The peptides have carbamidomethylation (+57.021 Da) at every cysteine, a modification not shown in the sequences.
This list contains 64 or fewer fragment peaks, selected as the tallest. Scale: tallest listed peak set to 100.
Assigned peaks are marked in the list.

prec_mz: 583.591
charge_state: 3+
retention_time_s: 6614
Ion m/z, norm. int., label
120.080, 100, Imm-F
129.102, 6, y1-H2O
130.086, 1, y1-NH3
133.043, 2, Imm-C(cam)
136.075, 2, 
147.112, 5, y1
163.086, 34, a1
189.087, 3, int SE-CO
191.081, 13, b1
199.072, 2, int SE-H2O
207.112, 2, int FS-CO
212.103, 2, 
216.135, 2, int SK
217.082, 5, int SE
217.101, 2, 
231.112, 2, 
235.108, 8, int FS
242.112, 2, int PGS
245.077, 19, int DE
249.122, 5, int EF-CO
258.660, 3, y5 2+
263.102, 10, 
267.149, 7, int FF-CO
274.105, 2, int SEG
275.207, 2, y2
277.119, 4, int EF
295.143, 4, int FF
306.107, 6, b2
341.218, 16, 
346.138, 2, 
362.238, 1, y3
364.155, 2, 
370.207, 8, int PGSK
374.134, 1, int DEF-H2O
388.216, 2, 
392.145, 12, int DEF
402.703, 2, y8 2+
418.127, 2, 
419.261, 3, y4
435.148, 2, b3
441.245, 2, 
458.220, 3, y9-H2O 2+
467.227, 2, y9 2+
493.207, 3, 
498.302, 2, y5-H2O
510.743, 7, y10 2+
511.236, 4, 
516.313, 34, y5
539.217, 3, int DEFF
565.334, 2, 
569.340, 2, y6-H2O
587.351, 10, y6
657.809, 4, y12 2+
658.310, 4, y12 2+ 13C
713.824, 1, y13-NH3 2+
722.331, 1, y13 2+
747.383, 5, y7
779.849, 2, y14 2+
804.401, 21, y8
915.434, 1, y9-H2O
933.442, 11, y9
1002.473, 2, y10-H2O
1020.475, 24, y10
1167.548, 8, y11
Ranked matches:
1. [Carbamyl]-FDEFFSEGCAPGSKK [85%]
Mods: carbamylation on the N-terminus
Formula: C77H109N19O26S
Calculated monoisotopic mass: 1747.7512 Da
Matched intensity: 89%
Bond coverage: 14 of 14
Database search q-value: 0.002
From protein: Serotransferrin (TF, P02787)
Observed mass: 1747.751 Da
Order not fixed by the main ion series: none

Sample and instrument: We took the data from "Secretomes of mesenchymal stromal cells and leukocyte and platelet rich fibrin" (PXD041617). Sample: Homo sapiens. Cleaved with trypsin. The instrument in this experiment was LTQ Orbitrap Elite; ions were fragmented by HCD.